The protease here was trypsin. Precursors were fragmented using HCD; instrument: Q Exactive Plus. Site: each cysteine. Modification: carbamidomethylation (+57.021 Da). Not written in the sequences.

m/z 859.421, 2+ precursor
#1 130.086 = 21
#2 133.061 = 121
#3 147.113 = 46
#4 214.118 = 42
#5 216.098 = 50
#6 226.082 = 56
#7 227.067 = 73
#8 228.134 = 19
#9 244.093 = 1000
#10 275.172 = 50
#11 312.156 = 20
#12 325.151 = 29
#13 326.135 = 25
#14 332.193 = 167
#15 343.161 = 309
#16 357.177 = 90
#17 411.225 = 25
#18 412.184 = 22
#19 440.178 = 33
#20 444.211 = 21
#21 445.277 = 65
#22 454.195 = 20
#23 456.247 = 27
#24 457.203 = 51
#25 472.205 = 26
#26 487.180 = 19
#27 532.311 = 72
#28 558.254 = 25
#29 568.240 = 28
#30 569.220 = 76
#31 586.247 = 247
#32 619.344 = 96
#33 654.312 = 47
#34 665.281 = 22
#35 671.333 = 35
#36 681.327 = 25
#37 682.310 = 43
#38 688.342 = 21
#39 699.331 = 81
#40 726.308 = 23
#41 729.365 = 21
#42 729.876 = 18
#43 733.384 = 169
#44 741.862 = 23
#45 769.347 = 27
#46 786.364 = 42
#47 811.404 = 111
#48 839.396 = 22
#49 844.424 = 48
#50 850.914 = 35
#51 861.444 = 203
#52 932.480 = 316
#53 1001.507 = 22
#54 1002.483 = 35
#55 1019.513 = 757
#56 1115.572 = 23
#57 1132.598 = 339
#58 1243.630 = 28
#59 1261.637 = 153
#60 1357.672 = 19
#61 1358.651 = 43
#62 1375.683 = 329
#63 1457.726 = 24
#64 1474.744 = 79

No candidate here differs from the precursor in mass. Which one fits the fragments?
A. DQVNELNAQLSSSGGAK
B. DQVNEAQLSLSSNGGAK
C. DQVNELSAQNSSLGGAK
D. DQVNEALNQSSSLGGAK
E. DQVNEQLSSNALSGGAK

Best fit: C

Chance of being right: 99%
What each peak is:
244.09 → b2
1019.51 → y11
1132.60 → y12
1375.68 → y14
932.48 → y10
343.16 → b3
586.25 → b5
861.44 → y9
733.38 → y8
332.19 → y4
1261.64 → y13
619.34 → y7
357.18 → int. NEL
699.33 → b6
1474.74 → y15
569.22 → b5-NH3
227.07 → b2-NH3
532.31 → y6
445.28 → y5
226.08 → b2-H2O
457.20 → b4
275.17 → y3
216.10 → a2
844.42 → y9-NH3
147.11 → y1
1358.65 → y14-NH3
682.31 → b6-NH3
786.36 → b7
214.12 → int. VN
850.91 → prec-NH3++
1002.48 → y11-NH3
671.33 → a6
440.18 → b4-NH3
325.15 → b3-H2O
568.24 → b5-H2O
1243.63 → y13-H2O
456.25 → int. VNEL
326.14 → b3-NH3
558.25 → a5
681.33 → b6-H2O
1457.73 → y15-NH3
1115.57 → y12-NH3
1001.51 → y11-H2O
839.40 → b8-H2O
444.21 → int. NELS
130.09 → y1-NH3
688.34 → y14++
729.37 → y15-NH3++
1357.67 → y14-H2O
228.13 → int. QV